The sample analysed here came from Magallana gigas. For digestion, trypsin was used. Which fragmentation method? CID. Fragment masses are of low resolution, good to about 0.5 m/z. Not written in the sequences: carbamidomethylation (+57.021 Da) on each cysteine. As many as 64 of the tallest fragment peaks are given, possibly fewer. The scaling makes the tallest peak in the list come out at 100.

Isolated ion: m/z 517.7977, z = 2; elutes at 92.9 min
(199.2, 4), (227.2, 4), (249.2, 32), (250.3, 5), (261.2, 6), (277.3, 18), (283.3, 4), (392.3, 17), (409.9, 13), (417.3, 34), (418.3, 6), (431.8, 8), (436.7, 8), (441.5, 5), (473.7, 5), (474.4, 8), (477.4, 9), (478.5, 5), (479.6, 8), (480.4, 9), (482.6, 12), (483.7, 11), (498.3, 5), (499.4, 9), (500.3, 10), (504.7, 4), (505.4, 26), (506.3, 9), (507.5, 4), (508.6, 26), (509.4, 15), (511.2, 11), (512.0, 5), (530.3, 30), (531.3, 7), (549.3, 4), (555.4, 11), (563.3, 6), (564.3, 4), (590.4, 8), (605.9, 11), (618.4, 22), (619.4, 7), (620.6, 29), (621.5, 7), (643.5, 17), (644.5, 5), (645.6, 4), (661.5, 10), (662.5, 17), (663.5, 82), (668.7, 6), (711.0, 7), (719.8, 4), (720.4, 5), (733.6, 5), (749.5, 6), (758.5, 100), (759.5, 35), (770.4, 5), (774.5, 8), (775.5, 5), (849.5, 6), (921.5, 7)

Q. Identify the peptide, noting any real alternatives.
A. LYDILGVNK
P(correct): 99%

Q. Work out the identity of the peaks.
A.
m/z 261.2: y2
m/z 417.3: y4
m/z 530.3: y5
m/z 643.5: y6
m/z 758.5: y7
m/z 921.5: y8
m/z 277.3: b2
m/z 392.3: b3
m/z 505.4: b4
m/z 618.4: b5
m/z 774.5: b7
m/z 249.2: a2
m/z 477.4: a4
m/z 418.3: y4 isotope
m/z 506.3: b4 isotope
m/z 531.3: y5 isotope
m/z 619.4: b5 isotope
m/z 644.5: y6 isotope
m/z 759.5: y7 isotope
m/z 775.5: b7 isotope

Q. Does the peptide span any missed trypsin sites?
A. Count: 0.

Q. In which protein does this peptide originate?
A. DnaJ-like protein subfamily A member 2 (A0A8W8KJ98), residues 6 to 14 (not unique: other genes encoding it, 2).